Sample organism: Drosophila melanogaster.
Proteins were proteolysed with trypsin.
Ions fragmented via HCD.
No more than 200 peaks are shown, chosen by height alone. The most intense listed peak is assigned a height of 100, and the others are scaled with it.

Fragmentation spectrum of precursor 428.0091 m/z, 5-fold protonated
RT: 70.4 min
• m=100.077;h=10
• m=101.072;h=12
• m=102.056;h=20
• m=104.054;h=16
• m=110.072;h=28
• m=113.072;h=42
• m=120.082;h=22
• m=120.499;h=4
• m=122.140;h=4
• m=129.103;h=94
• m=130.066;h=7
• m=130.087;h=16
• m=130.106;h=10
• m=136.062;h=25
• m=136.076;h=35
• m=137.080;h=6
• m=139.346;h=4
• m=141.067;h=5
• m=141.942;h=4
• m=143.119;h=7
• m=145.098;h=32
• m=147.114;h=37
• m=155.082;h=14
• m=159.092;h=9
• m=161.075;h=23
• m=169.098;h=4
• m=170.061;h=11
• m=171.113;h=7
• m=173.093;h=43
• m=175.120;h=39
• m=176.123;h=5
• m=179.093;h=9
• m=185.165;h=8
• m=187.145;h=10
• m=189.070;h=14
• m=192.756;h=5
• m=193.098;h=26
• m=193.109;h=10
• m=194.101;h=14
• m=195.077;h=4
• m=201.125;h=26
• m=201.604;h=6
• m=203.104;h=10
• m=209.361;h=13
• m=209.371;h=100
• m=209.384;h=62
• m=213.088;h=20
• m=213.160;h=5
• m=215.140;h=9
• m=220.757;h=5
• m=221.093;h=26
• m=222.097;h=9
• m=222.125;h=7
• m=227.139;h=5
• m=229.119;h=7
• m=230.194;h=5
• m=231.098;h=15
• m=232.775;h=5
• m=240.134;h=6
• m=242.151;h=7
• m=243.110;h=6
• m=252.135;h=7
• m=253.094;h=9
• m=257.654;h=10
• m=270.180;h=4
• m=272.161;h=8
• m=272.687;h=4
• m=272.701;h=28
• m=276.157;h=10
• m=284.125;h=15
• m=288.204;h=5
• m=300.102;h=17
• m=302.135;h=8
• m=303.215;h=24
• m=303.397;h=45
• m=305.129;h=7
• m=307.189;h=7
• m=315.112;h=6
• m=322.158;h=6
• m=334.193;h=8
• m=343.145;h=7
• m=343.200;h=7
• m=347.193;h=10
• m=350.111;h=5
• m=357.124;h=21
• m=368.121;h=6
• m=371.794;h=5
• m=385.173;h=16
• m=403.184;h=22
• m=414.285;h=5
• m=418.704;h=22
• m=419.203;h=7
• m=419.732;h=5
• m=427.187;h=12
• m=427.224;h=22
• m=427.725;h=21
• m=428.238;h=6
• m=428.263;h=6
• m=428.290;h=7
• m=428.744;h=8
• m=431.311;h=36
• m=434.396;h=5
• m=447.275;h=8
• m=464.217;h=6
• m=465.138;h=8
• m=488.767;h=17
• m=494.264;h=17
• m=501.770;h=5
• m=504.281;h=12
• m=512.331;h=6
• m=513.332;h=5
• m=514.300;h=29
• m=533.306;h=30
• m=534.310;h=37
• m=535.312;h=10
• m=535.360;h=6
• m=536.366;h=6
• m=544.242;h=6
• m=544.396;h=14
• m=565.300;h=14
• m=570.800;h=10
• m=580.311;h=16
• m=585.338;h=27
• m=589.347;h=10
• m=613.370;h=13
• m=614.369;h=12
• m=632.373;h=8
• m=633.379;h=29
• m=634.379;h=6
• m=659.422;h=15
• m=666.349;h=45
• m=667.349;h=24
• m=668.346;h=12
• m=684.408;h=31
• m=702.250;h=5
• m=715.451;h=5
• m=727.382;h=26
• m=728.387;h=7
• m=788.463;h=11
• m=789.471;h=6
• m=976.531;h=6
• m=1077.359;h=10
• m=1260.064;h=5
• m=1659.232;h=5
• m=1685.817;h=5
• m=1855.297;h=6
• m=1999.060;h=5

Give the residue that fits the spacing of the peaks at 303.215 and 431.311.
A difference of 128.096 is observed; it matches lysine (K), residue mass 128.095.

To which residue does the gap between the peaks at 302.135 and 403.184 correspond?
Taking the difference yields 101.049, in agreement with threonine (T), residue mass 101.048.

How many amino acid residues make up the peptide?
18 residues.

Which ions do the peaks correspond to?
mz,ion
175.120,y1
303.215,y2
431.311,y3
544.396,y4
272.701,y4(2+)
659.422,y5
788.463,y6
976.531,y8
488.767,y8(2+)
173.093,b2
302.135,b3
403.184,b4
414.285,y3-NH3
155.082,b2-H2O
284.125,b3-H2O
385.173,b4-H2O
145.098,a2
368.121,int DDH
102.056,imm E
104.054,imm M
110.072,imm H
136.076,imm Y
137.080,imm Y iso1
176.123,y1 iso1
789.471,y6 iso1

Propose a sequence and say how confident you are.
ATETLNDDHYGMEDIKKR - almost certain, 99%

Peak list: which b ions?
b2, b3 and b4.

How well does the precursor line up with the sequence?
Error in ppm: +6.4 (calculated m/z 428.0063).

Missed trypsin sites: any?
The number of missed sites is 2: after K16 and K17.

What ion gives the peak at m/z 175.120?
What appears at m/z 175.120 is y1, namely the last residue (R), charge 1+.